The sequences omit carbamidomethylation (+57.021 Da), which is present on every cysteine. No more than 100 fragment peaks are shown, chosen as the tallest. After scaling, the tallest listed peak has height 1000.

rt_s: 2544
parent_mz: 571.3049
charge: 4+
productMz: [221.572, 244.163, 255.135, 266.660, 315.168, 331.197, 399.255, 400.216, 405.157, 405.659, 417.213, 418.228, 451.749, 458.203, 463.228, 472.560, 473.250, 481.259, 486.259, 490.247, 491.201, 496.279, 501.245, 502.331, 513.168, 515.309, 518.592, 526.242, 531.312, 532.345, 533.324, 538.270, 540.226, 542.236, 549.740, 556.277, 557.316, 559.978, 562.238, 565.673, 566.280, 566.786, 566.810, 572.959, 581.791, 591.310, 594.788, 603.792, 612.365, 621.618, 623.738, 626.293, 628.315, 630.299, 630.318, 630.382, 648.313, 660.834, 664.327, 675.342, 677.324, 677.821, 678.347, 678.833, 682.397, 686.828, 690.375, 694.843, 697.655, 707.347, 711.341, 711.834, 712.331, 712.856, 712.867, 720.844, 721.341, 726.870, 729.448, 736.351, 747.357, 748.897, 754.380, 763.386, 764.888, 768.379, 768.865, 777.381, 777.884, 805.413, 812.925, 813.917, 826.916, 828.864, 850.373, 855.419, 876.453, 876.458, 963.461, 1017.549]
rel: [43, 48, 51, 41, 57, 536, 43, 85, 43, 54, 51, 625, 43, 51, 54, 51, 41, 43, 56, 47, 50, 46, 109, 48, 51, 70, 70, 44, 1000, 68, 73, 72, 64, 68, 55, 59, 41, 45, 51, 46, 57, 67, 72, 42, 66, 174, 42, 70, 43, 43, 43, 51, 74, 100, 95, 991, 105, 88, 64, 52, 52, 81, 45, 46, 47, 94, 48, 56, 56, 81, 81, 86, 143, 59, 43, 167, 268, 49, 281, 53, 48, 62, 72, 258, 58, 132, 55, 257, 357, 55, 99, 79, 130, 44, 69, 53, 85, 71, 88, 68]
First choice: ADKWFSDLKDFSLVVISPSK, 0.99
Formula: C107H164N24O31 | Precursor error: -3.9 ppm | Intensity explained: 59% | Residues whose order the peaks leave open: A1-K3, S6-D7, K9-D10, P18-K20
Identified fragments:
* 315.168 = b3
* 331.197 = y3
* 400.216 = y4-H2O
* 418.228 = y4
* 473.250 = a4
* 501.245 = b4
* 518.592 = b13^3
* 531.312 = y5
* 566.810 = p-H2O^4
* 594.788 = b10-H2O^2
* 603.792 = b10^2
* 612.365 = y6-H2O
* 630.299 = b5-H2O
* 630.382 = y6
* 648.313 = b5
* 677.324 = b11^2
* 677.821 = b11^2 iso1
* 711.834 = b12-H2O^2
* 712.331 = b12-NH3^2
* 720.844 = b12^2
* 721.341 = b12^2 iso1
* 729.448 = y7
* 768.379 = b13-H2O^2
* 768.865 = b13-NH3^2
* 777.381 = b13^2
* 777.884 = b13^2 iso1
* 826.916 = b14^2
* 850.373 = b7
* 876.453 = b15^2
* 963.461 = b8

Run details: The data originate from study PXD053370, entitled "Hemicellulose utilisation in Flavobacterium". Taxon: Flavobacterium sp. F52. Conditions of this sample: material: whole cells; medium: minimal A medium with glucose. Enzymatic digestion was performed using trypsin. Note that the instrument was Orbitrap Fusion.